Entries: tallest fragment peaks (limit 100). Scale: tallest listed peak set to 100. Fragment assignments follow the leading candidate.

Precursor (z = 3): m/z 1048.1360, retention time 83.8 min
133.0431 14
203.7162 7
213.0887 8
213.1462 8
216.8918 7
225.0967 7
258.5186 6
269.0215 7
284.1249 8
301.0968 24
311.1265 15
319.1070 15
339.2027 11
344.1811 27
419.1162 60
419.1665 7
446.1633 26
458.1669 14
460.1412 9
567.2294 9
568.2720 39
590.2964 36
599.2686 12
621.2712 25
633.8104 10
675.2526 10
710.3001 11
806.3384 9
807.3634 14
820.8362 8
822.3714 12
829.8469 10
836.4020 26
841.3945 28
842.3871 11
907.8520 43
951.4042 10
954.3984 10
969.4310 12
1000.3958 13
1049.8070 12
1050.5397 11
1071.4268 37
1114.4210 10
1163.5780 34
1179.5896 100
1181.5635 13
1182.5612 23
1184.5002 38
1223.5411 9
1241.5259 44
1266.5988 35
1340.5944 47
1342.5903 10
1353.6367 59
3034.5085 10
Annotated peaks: 133.0431 = imm C(cam) | 213.0887 = internal-PD | 225.0967 = internal-HS | 301.0968 = internal-C[+57.0215]GT-H2O | 319.1070 = internal-C[+57.0215]GT | 339.2027 = internal-PLQ | 344.1811 = y3 | 568.2720 = y5 | 590.2964 = y10++ | 621.2712 = b11++ | 633.8104 = y11++ | 820.8362 = b15-H2O++ | 829.8469 = b15++ | 841.3945 = y7 | 969.4310 = y8 | 1000.3958 = b8 | 1071.4268 = b9 | 1179.5896 = y10 | 1184.5002 = b10 | 1223.5411 = b11-H2O | 1241.5259 = b11 | 1266.5988 = y11 | 1340.5944 = b12 | 1353.6367 = y12
Sequence: WDAHTTC[+57.0215]QALGVC[+57.0215]GTMSSPLQC[+57.0215]IHSPDL
Assignment confidence: fairly high, 90%
Alternative assignments: n/a
Mods: carbamidomethylation on C7, carbamidomethylation on C13 and carbamidomethylation on C22
Chemical formula: C131H204N38O44S4
Precursor mass error: +2.7 ppm
Cleavages seen: 13 of 27
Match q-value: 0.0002
From protein: Pulmonary surfactant-associated protein B (SFTPB, P07988)
Residues: 354-381
Species: Homo sapiens
Measured neutral mass: 3141.386 Da
Peptide ends: one end was not made by the enzyme
Order not fixed by the main ion series: W1-Q8, C13-T15, P19-L20, C22-I23, H24-S25, P26-L28

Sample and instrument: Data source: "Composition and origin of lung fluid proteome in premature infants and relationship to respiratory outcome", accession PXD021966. Sample origin: Homo sapiens. Conditions of this sample: material: tracheal aspirate; clinical group: intubated premature infant with lung injury. Cleaved with trypsin. Run on Q Exactive, fragmented with HCD.